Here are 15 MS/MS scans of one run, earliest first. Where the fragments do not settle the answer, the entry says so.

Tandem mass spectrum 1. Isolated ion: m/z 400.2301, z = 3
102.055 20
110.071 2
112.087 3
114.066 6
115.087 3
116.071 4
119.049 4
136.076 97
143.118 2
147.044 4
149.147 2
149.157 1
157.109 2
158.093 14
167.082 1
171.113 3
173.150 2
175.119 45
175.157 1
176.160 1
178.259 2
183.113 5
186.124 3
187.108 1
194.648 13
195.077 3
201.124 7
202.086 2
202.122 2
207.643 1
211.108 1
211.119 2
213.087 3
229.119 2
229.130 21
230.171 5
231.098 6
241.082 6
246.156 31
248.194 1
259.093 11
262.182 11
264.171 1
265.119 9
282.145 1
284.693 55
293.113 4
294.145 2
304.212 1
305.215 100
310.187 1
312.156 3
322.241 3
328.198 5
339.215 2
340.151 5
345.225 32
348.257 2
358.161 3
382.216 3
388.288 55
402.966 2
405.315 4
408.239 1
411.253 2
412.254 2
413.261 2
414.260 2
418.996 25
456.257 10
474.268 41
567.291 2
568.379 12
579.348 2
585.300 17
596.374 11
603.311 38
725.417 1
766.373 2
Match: K[TMTpro]YEEVAR
Conf.: 90%
Next best: [TMTpro]-KYEEVAR (5%)
Localization is not certain.
Intensity explained: 69%
Residues the ladder does not order: none
Peak assignments for the leading candidate: intact tag (305.22), immonium Y (136.08), y_1 (175.12), y_4 (474.27), y_5 (603.31), y_3 (345.23), y_2 (246.16), y_2-NH3 (229.13), immonium E (102.06), y_5-H2O (585.30), y_1-NH3 (158.09), a_2 (568.38), int. EE (259.09), b_2 (596.37), y_4-H2O (456.26), int. YE-CO (265.12), int. EV-CO (201.12), int. EE-H2O (241.08), int. EE-CO (231.10), int. EEV-H2O (340.15), y_3-NH3 (328.20), int. YE (293.11), a_1 (405.32), int. VA (171.11), immonium R-NH3 (112.09), int. EEV (358.16), int. EV (229.12), int. VA-CO (143.12), y_6 (766.37), b_2-NH3 (579.35), y_1-H2O (157.11), int. EV-H2O (211.11), b_3 (725.42)

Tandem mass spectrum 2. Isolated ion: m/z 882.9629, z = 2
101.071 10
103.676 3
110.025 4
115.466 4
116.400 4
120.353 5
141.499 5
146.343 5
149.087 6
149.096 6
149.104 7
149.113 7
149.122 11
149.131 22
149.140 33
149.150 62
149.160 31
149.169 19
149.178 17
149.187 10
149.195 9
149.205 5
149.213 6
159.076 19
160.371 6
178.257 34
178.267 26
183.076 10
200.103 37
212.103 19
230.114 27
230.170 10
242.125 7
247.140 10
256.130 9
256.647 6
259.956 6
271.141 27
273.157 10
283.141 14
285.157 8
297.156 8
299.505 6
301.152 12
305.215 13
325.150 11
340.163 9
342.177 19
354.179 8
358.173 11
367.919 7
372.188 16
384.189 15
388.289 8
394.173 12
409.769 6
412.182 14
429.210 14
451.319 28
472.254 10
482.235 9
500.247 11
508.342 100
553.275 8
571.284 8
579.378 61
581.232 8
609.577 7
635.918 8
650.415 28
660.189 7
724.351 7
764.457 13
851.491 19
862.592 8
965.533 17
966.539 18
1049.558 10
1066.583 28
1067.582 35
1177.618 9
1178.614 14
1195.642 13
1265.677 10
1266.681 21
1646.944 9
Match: SAAQAAAQTNSNAAGK[TMTpro]
Conf.: 99%
Next best: none found
Intensity explained: 53%
Protein: SERPINE1 mRNA-binding protein 1 (Serbp1, Q9CY58)
Residues the ladder does not order: S1-A2
Peak assignments: y_2 (508.34), y_3 (579.38), int. AAG (200.10), y_8 M+1 (1067.58), y_1 (451.32), y_4 (650.42), y_8 (1066.58), b_3 (230.11), int. AAQ (271.14), y_6 (851.49), int. AAQA (342.18), b_3-H2O (212.10), b_2 (159.08), y_7 M+1 (966.54), y_7 (965.53), int. AAQT (372.19), b_5 (429.21), b_5-NH3 (412.18), int. AQT-H2O (283.14), y_5 (764.46), intact tag (305.22), int. AQT (301.15), b_6 (500.25), b_4 (358.17), immonium Q (101.07), y_10 (1265.68), y_8-NH3 (1049.56), a_6 (472.25), b_6-H2O (482.24), b_4-H2O (340.16), y_9-NH3 (1177.62), b_7-H2O (553.28), b_7 (571.28)

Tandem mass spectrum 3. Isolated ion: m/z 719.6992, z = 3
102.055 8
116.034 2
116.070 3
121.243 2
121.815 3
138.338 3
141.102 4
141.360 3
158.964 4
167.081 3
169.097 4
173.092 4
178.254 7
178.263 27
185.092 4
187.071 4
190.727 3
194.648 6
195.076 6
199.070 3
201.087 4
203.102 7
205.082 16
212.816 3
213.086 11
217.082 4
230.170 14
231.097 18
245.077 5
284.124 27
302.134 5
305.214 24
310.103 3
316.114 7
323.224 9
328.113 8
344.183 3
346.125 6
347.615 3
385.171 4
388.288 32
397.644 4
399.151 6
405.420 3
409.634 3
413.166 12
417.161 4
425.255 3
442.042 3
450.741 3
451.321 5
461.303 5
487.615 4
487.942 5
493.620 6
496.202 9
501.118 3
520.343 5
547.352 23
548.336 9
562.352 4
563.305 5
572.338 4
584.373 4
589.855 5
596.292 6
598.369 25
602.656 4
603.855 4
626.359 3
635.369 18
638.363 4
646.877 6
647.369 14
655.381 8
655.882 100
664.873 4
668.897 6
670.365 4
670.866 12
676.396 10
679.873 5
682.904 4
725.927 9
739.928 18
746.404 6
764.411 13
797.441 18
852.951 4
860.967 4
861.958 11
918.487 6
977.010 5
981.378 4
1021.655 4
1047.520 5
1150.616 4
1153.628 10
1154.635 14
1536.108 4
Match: NK[TMTpro]ESK[TMTpro]DPADETEAD
Conf.: 99%
Next best: none found
Intensity explained: 49%
Protein: Stathmin (Stmn1, P54227)
Residues the ladder does not order: N1-K2, S4-K5, P7-A8, T11-E12, A13-D14
Peak assignments: b_6++ (655.88), int. DPA (284.12), b_5++ (598.37), intact tag (305.21), b_2 (547.35), b_8++ (739.93), int. SK[TMTpro]D (635.37), b_9++ (797.44), y_2 (205.08), b_6-NH3++ (647.37), int. ESK[TMTpro]D (764.41), int. PADE (413.17), b_10++ (861.96), b_3 (676.40), int. DET-H2O (328.11), immonium E (102.06), y_3-H2O (316.11), int. DET (346.13), b_6-H2O++ (646.88), int. DPAD (399.15), b_4-NH3 (746.40), int. TEA (302.13), b_12++ (977.01), b_5-NH3++ (589.86), y_2-H2O (187.07), y_4-H2O (417.16), b_10-H2O++ (852.95), y_1-H2O (116.03)

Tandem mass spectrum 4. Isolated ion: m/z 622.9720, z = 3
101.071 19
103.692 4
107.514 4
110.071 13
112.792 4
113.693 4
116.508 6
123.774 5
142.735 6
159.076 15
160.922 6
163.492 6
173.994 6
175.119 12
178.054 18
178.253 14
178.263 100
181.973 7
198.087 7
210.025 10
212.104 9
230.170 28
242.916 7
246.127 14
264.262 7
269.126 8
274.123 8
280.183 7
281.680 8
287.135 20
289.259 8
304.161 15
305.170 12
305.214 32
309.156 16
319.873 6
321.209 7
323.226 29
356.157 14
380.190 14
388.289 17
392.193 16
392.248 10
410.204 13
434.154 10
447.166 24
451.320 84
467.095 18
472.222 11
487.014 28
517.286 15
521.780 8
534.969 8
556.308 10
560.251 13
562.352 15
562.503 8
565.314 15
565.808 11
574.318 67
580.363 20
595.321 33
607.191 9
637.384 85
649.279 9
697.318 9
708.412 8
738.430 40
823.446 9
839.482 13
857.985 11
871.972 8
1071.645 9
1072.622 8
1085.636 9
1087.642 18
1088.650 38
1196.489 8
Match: TGQC[Carbamidomethyl]IC[Carbamidomethyl]PPNTTGEK[TMTpro]
Conf.: 99%
Next best: none found
Intensity explained: 41%
Protein: Laminin subunit alpha-2 (Lama2, Q60675)
Residues the ladder does not order: T1-G2, P7-N9
Peak assignments: y_3 (637.38), y_1 (451.32), y_8++ (574.32), y_4 (738.43), intact tag (305.21), b_4 (447.17), y_2 (580.36), b_3 (287.14), immonium Q (101.07), int. PPN (309.16), b_2 (159.08), y_2-H2O (562.35), y_8-H2O++ (565.31), int. PPNT (410.20), b_5 (560.25), y_5 (839.48), y_8-NH3++ (565.81), int. C[Carbamidomethyl]IC[Carbamidomethyl] (434.15), b_3-H2O (269.13), y_2-H2O++ (281.68)

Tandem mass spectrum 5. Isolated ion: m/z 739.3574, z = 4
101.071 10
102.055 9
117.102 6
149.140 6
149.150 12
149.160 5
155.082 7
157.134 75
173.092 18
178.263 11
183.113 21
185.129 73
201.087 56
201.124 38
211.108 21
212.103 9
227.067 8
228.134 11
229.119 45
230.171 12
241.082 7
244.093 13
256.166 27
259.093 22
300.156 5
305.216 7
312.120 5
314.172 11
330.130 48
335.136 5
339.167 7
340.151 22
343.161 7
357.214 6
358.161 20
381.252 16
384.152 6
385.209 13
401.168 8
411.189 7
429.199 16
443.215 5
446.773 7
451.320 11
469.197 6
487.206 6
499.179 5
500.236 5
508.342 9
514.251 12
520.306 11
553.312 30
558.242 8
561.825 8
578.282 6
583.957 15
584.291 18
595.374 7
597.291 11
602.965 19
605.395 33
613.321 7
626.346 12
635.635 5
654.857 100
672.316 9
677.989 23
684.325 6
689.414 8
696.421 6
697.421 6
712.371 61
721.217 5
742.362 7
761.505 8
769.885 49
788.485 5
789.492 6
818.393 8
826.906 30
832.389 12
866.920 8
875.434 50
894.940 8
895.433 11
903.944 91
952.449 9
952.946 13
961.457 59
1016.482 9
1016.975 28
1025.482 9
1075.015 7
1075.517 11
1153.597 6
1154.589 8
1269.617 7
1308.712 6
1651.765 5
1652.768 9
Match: ALAEEVEVQDGPNDDGEM[Oxidation]FMRPGK[TMTpro]
Conf.: 80%
Next best: ALAEEVEVQDGP[Oxidation]NDDGEMFMRPGK[TMTpro] (5%)
Localization is not certain.
Protein: Cytochrome c1, heme protein, mitochondrial (Cyc1, Q9D0M3)
Peak assignments for the leading candidate: a_2 (157.13), b_2 (185.13), y_3 (605.40), b_3 (256.17), y_4++ (381.25), b_4 (385.21), b_5 (514.25), y_1 (451.32), y_6++ (520.31), immonium Q (101.07), y_2 (508.34), immonium E (102.06), b_7 (742.36), intact tag (305.22), b_6 (613.32), y_5++ (446.77), a_4 (357.21), y_9-CH4SO (1308.71)

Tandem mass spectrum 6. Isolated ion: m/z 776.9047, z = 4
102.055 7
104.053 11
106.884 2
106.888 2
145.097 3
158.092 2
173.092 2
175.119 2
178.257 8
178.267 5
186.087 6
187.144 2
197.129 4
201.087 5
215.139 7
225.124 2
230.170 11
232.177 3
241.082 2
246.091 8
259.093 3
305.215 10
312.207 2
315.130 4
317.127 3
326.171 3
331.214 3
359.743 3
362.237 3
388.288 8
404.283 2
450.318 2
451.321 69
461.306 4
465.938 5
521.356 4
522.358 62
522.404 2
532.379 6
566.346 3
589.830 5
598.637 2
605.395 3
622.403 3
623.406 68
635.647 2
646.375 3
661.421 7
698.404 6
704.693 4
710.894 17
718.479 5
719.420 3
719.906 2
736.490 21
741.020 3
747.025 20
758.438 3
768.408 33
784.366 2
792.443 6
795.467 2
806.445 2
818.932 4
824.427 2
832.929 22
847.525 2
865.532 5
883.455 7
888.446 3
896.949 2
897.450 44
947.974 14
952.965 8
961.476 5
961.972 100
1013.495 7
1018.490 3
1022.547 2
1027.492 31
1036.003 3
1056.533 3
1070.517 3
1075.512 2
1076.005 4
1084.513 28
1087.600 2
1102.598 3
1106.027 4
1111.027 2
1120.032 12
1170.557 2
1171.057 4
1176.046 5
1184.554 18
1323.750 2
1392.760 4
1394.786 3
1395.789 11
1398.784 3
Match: [TMTpro]-RNSWK[TMTpro]DPALC[Carbamidomethyl]C[Carbamidomethyl]DLSPEDK[TMTpro] with an M+1 precursor
Conf.: 30%
Next best: none found
Peak assignments: y_1 (451.32), b_6 (1395.79), intact tag (305.22), immonium E (102.06), b_6++ (698.40), y_4 (792.44), b_6+++ (465.94), b_12+++ (704.69), b_12++ (1056.53), y_2 (566.35)

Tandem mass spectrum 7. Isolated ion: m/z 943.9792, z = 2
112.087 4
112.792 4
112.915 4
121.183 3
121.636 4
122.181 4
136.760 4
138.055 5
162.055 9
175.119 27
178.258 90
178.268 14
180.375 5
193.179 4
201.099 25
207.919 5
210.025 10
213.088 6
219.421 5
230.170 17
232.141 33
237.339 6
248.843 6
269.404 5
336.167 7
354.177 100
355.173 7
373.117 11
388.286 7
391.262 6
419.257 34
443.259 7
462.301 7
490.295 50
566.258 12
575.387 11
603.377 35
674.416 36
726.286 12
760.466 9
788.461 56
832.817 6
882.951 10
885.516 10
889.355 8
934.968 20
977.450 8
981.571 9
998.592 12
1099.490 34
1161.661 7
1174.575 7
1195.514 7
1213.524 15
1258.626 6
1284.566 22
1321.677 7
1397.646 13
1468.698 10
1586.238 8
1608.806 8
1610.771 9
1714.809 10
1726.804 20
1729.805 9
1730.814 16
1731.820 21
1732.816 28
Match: unknown

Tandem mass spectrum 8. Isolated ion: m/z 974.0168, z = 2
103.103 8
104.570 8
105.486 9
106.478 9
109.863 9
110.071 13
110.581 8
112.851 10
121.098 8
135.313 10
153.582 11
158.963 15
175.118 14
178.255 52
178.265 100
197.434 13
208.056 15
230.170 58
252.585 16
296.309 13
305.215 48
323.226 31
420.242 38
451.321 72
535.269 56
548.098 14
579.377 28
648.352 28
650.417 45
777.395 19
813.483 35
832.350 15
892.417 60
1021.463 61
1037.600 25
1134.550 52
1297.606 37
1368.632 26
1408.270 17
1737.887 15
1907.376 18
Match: [TMTpro]-DDLEDELYAQK[TMTpro]
Conf.: 99%
Next best: none found
Intensity explained: 53%
Residues the ladder does not order: none
Peak assignments: y_1 (451.32), b_6 (1021.46), b_5 (892.42), b_2 (535.27), b_7 (1134.55), intact tag (305.22), y_3 (650.42), b_1 (420.24), b_8 (1297.61), y_4 (813.48), b_3 (648.35), y_2 (579.38), y_6-H2O (1037.60), b_4 (777.40)

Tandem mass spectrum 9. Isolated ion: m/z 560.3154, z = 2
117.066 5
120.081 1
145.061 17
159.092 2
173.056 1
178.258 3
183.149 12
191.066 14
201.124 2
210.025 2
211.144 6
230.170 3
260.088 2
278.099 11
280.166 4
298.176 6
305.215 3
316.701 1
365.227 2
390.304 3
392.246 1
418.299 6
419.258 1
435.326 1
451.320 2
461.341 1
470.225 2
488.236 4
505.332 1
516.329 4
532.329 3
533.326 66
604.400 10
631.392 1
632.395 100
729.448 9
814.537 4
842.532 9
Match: [TMTpro]-LDVPISGD
Conf.: 99%
Next best: none found
Intensity explained: 92%
Protein: Myosin-binding protein C, cardiac-type (Mybpc3, O70468)
Residues the ladder does not order: G7-D8
Peak assignments: b_3 (632.40), b_2 (533.33), int. SG (145.06), y_2 (191.07), int. PI-CO (183.15), y_3 (278.10), a_3 (604.40), b_4 (729.45), b_5 (842.53), b_1 (418.30), int. PI (211.14), int. PIS (298.18), int. SG-CO (117.07), y_5 (488.24), int. PIS-H2O (280.17), a_5 (814.54), intact tag (305.22), a_1 (390.30), y_3-H2O (260.09), int. IS (201.12), y_5-H2O (470.23), y_2-H2O (173.06), a_2 (505.33)

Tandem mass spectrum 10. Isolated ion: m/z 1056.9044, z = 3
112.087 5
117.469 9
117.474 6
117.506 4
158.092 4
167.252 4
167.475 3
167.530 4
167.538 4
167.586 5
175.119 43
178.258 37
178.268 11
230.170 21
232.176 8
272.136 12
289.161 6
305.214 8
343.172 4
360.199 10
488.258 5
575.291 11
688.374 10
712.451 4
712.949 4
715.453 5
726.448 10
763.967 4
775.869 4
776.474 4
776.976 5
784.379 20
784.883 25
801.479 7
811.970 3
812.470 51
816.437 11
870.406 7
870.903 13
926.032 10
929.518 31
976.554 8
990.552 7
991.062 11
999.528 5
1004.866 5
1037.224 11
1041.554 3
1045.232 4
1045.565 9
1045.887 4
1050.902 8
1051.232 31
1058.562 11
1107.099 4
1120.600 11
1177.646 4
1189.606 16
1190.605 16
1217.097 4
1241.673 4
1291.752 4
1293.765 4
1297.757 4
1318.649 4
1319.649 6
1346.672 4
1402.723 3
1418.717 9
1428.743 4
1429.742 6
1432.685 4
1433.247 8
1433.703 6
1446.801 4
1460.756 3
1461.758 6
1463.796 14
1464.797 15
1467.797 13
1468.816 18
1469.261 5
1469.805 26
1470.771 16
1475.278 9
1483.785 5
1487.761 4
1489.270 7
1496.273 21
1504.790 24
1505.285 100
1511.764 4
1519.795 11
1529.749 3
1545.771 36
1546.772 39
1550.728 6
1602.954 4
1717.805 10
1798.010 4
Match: [TMTpro]-K[TMTpro]K[TMTpro]MEGDLNEMEIQLSQANR + a sodium ion in place of a proton (+21.982 Da) (site open)
Conf.: 90%
Next best: none found
Peak assignments: b_6++ (812.47), y_1 (175.12), y_13 M+1 (1546.77), y_13 (1545.77), y_8 (929.52), parent-NH3+++ (1051.23), y_10 M+1 (1190.61), y_10 (1189.61), y_2-NH3 (272.14), b_9++ M+1 (991.06), b_11++ (1120.60), y_9 (1058.56), y_7 (816.44), y_5 (575.29), y_15 (1717.81), b_4++ (726.45), y_6 (688.37), b_8++ (926.03), y_3 (360.20), parent-H2O+++ (1050.90), intact tag (305.21), b_9++ (990.55), b_18-NH3++ (1489.27), y_2 (289.16), y_11 M+1 (1319.65), immonium R-NH3 (112.09), y_4 (488.26), y_11 (1318.65), y_12 (1432.69), y_1-NH3 (158.09), y_3-NH3 (343.17)

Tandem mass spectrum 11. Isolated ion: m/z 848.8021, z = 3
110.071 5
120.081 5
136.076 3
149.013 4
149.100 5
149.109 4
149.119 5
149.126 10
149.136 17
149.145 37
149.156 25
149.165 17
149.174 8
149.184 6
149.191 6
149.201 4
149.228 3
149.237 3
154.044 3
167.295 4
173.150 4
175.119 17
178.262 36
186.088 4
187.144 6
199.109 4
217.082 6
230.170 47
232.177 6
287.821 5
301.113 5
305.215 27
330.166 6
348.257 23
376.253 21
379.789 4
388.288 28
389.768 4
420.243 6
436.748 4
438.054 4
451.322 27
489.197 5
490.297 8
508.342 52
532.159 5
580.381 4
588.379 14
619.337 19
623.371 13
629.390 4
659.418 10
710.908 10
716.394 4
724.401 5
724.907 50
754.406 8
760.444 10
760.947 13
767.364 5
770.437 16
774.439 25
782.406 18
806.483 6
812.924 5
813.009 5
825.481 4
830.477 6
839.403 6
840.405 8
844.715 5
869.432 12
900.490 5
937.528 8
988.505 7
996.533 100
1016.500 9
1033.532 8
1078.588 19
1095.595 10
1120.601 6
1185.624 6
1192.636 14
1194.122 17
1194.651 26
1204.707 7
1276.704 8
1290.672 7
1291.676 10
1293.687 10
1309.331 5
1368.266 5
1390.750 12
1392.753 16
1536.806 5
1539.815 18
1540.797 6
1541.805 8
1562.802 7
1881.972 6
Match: [TMTpro]-ANEYSFK[TMTpro]VPEFDGK[TMTpro] with an M+1 precursor
Conf.: 99%
Next best: none found
Intensity explained: 41%
Protein: [Pyruvate dehydrogenase [acetyl-transferring]]-phosphatase 1, mitochondrial (Pdp1, Q3UV70)
Residues the ladder does not order: P9-E10
Peak assignments: y_6 (996.53), y_2 (508.34), b_7++ (724.91), y_1 (451.32), intact tag (305.22), b_8++ (774.44), a_1 (348.26), b_1 (376.25), y_7-NH3 (1078.59), b_3 (619.34), b_4 (782.41), y_4 (770.44), y_3 (623.37), b_5 (869.43), y_7 (1095.60), b_6 (1016.50), a_4 (754.41), b_2 (490.30), a_6 (988.51), int. YSFK[TMTpro] (830.48), int. PEFD (489.20), immonium F (120.08), b_7-NH3++ (716.39), immonium Y (136.08)

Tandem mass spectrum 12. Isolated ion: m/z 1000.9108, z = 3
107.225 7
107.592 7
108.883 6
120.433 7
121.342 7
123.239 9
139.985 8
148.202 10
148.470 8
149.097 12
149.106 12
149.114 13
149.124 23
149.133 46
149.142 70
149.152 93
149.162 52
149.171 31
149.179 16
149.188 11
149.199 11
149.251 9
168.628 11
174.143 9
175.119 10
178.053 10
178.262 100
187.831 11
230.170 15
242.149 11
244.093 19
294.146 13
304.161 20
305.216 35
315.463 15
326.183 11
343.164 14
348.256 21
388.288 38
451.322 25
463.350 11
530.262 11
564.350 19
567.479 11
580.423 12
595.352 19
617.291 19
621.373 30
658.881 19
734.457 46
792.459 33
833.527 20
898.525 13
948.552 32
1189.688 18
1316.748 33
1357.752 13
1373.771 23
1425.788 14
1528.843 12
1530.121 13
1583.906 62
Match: K[TMTpro]MGLVDQLVEPLGPGIK[TMTpro]SPEER
Conf.: 99%
Next best: none found
Intensity explained: 35%
Protein: Trifunctional enzyme subunit alpha, mitochondrial (Hadha, Q8BMS1)
Residues the ladder does not order: K1-M2, Q7-L8, V9-E10, P11-L12, P14-K17, P19-E20
Peak assignments: y_12 (1583.91), b_4 (734.46), intact tag (305.22), y_12++ (792.46), y_9 (1316.75), b_6 (948.55), b_3 (621.37), y_10 (1373.77), b_5 (833.53), y_2 (304.16), b_2 (564.35), y_9++ (658.88), y_5 (617.29), b_8++ (595.35), b_8 (1189.69), int. VDQ (343.16), y_4 (530.26), y_1 (175.12)

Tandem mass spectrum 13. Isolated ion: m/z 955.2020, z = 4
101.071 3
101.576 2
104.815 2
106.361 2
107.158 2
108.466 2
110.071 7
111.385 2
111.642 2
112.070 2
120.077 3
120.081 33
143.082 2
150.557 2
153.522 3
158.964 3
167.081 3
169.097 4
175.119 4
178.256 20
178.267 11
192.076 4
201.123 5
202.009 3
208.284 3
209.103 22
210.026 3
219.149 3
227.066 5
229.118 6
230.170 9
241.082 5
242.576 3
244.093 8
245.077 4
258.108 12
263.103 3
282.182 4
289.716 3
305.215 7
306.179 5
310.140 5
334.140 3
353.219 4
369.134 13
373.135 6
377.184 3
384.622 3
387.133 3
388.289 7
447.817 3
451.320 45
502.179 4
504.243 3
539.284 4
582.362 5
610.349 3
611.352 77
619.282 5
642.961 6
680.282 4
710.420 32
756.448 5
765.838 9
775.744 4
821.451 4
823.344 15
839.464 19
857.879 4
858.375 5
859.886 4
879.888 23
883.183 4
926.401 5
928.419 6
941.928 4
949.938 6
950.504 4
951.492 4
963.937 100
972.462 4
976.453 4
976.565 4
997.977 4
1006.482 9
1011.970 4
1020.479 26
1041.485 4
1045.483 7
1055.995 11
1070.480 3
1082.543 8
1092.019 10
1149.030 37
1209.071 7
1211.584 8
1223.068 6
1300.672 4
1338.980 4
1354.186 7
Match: AHC[Carbamidomethyl]LSEVEHDTM[Oxidation]PADLPAIAADFVEDQEVC[Carbamidomethyl]K[TMTpro]
Conf.: 75%
Next best: AHC[Carbamidomethyl]LSEVEH[Oxidation]DTMPADLPAIAADFVEDQEVC[Carbamidomethyl]K[TMTpro] (5%)
Localization is not certain.
Protein: Albumin (Alb, P07724)
Peak assignments for the leading candidate: y_2 (611.35), y_1 (451.32), immonium F (120.08), y_3 (710.42), b_2 (209.10), y_4 (839.46), b_3 (369.13), int. AAD (258.11), y_7 (1211.58), y_6 (1082.54), intact tag (305.22), immonium H (110.07), int. EDQ (373.14), y_2++ (306.18), b_8 (926.40), int. EDQE (502.18), int. PAIAAD (539.28), b_6-H2O (680.28), int. LPA (282.18), int. PAIA (353.22), y_4-H2O (821.45), int. ADF (334.14), immonium Q (101.07)

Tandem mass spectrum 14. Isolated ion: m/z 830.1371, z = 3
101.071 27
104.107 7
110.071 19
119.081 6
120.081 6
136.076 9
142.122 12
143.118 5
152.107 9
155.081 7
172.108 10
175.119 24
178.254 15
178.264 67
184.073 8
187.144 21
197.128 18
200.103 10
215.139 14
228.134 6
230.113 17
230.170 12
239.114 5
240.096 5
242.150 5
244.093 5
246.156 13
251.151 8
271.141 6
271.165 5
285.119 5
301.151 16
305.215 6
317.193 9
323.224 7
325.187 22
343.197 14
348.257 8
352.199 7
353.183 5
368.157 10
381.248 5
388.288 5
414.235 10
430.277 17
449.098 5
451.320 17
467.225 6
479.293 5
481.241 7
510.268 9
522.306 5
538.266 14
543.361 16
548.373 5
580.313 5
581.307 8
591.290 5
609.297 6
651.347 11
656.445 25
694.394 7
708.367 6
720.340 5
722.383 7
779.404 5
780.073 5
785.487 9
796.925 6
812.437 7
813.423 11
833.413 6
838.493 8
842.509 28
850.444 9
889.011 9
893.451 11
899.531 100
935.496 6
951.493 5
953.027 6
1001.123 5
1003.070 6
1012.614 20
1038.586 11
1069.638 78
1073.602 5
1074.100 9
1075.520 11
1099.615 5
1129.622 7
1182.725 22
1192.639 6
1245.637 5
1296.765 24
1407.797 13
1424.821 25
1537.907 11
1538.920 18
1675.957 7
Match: LTQAAVETHLQNLGLGGELLLAAR
Conf.: 99%
Next best: none found
Intensity explained: 61%
Protein: Atypical kinase COQ8A, mitochondrial (Coq8a, Q60936)
Residues the ladder does not order: L1-T2, A5-V6, E7-H9
Peak assignments: y_9 (899.53), y_11 (1069.64), y_8 (842.51), immonium Q (101.07), y_14 (1424.82), y_6 (656.45), y_1 (175.12), y_13 (1296.77), y_12 (1182.73), b_3-H2O (325.19), a_2 (187.14), y_10 (1012.61), immonium H (110.07), b_2-H2O (197.13), y_15 M+1 (1538.92), int. TQ (230.11), y_4 (430.28), y_5 (543.36), int. TQA (301.15), b_3 (343.20), b_2 (215.14), y_2 (246.16), y_14-NH3 (1407.80), y_15 (1537.91), b_4 (414.24), int. ETH (368.16), int. QA (200.10), int. QA-CO (172.11), y_3 (317.19), y_7 (785.49), y_21++ M+1 (1074.10), int. HL (251.15), int. THL (352.20), int. ETHL (481.24), y_18++ (953.03), int. NL (228.13), int. QAA (271.14), int. VETH (467.23), b_11 (1192.64), int. TH (239.11), b_9 (951.49), int. GGE (244.09), int. LQ (242.15), y_21++ (1073.60)

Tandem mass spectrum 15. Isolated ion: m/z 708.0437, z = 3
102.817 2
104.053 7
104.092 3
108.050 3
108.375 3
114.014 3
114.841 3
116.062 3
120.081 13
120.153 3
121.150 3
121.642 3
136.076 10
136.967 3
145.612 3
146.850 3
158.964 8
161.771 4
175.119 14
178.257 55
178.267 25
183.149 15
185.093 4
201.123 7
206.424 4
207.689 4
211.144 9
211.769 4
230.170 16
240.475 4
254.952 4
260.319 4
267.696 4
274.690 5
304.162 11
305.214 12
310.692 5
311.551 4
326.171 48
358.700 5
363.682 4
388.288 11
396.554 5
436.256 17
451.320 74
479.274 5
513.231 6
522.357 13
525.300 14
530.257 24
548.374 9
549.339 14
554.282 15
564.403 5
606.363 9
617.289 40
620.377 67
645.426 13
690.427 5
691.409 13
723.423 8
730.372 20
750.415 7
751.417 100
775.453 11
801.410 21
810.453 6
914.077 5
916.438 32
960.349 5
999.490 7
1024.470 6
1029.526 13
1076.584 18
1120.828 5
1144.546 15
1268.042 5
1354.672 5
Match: [TMTpro]-MLAMP[Oxidation]LDLDALSPEER with an M+1 precursor
Conf.: 85%
Next best: [TMTpro]-MLAM[Oxidation]PLDLDALSPEER with an M+1 precursor (5%)
Localization is not certain.
Intensity explained: 43%
Protein: Large ribosomal subunit protein mL55 (Mrpl55, Q9CZ83)
Residues the ladder does not order: P5-L6, P13-E14
Peak assignments for the leading candidate: b_4 (751.42), b_3 (620.38), y_5 (617.29), y_8 (916.44), y_4 (530.26), y_7 (801.41), y_6 (730.37), b_1 (436.26), y_10 (1144.55), b_2 (549.34), y_1 (175.12), y_9 (1029.53), intact tag (305.21), y_2 (304.16), a_4 (723.42), immonium M (104.05), int. LS (201.12), y_4-NH3 (513.23), int. SP (185.09)

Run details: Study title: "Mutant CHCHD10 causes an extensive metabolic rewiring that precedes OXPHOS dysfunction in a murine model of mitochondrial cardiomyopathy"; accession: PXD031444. The biological source of the sample is Mus musculus. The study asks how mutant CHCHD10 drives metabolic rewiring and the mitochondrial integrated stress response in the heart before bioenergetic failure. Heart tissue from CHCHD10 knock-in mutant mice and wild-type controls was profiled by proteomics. Experimental condition: material: heart. Protease: trypsin. These are HCD spectra acquired on Orbitrap Fusion Lumos.